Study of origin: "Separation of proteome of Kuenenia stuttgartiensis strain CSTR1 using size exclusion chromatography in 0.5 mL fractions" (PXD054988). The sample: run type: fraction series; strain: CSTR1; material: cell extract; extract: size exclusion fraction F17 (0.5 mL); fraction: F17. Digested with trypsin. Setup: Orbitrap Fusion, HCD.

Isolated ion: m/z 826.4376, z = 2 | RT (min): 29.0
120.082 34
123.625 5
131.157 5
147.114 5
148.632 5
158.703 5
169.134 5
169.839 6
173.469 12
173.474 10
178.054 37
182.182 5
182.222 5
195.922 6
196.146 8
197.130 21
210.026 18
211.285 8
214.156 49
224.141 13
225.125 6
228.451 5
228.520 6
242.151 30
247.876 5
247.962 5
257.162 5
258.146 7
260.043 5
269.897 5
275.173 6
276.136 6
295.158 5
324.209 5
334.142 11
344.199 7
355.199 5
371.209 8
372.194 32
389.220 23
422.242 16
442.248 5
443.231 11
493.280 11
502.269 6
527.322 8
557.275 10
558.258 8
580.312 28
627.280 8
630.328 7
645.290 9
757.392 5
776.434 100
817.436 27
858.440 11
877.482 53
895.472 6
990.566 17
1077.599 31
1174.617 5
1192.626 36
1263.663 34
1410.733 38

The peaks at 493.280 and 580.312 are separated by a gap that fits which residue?
The residue mass of serine (S) is 87.032, which matches the gap of 87.032.

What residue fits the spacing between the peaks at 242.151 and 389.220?
A residue mass of 147.068, that of phenylalanine (F), matches the observed gap of 147.069.

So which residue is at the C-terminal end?
It is lysine (K).

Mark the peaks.
imm(F) at 120.082; y1 at 147.114; internal-PV-CO at 169.134; internal-PV at 197.130; a2 at 214.156; b2-H2O at 224.141; b2-NH3 at 225.125; b2 at 242.151; y2-H2O at 257.162; y2-NH3 at 258.146; y2 at 275.173; internal-FQ at 276.136; internal-FAD at 334.142; internal-PVSA at 355.199; b3-H2O at 371.209; b3-NH3 at 372.194; b3 at 389.220; y3 at 422.242; b4-H2O at 442.248; b4-NH3 at 443.231; y4 at 493.280; internal-PVSAF at 502.269; b5-H2O at 557.275; b5-NH3 at 558.258; y5 at 580.312; internal-PVSAFQ at 630.328; b6-NH3 at 645.290; b7-H2O at 757.392; y7 at 776.434; prec-H2O++ at 817.436; b8-H2O at 858.440; y8 at 877.482; y9 at 990.566; y10 at 1077.599; y11-H2O at 1174.617; y11 at 1192.626; y12 at 1263.663; y13 at 1410.733

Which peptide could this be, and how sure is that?
- QLFADSLTPVSAFQK (99%)

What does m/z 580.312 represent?
That peak, m/z 580.312, is y5: the last 5 residues (SAFQK), charge 1+.

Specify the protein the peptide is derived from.
Anthranilate synthase component 1 (trpE, A0A6G7GKW9, Kuenenia stuttgartiensis), residues 26 to 40.